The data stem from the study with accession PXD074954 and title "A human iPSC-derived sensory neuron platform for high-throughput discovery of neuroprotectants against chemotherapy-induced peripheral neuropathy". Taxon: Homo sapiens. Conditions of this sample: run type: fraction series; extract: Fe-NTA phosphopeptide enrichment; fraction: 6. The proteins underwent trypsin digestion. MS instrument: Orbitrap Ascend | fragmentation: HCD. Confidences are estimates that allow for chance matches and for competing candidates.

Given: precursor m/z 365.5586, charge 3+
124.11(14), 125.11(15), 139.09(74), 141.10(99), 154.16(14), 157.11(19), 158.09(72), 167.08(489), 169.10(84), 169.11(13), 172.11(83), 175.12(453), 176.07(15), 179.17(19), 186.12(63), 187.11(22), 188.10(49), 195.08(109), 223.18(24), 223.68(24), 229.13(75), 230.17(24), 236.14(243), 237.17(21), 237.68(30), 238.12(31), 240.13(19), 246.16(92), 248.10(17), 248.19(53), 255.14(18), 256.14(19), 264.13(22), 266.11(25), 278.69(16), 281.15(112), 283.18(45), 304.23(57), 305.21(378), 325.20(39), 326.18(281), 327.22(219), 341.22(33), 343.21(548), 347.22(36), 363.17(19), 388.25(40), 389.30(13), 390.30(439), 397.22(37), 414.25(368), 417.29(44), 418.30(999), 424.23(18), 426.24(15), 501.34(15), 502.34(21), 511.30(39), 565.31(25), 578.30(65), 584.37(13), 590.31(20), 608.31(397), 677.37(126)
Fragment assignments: 139.09 [internal PS[Dehydrated]-CO], 141.10 [internal PA-CO], 157.11 [y1-H2O], 158.09 [y1-NH3], 167.08 [internal PS[Dehydrated]], 169.10 [internal PA], 172.11 [y3++], 175.12 [y1], 229.13 [y2-NH3], 238.12 [internal S[Dehydrated]PA], 240.13 [internal APA], 246.16 [y2], 264.13 [internal PS[Dehydrated]P], 305.21 [cleaved tag], 325.20 [y3-H2O], 326.18 [y3-NH3], 343.21 [y3], 390.30 [a1], 397.22 [y4-NH3], 414.25 [y4], 418.30 [b1], 511.30 [y5], 584.37 [b3], 677.37 [y7]
Sequence: [TMTpro]-LPS[Dehydrated]PAPAR, probability 0.90
Molecular formula: C44[13C]7H84N12[15N]2O12
Precursor mass error: -2.6 ppm
Matched intensity: 71%
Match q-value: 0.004
Protein match: MICAL-like protein 2 (MICALL2, Q8IY33)
Residues: 141-148
Protein's organism: Homo sapiens
Neutral mass: 1093.654 Da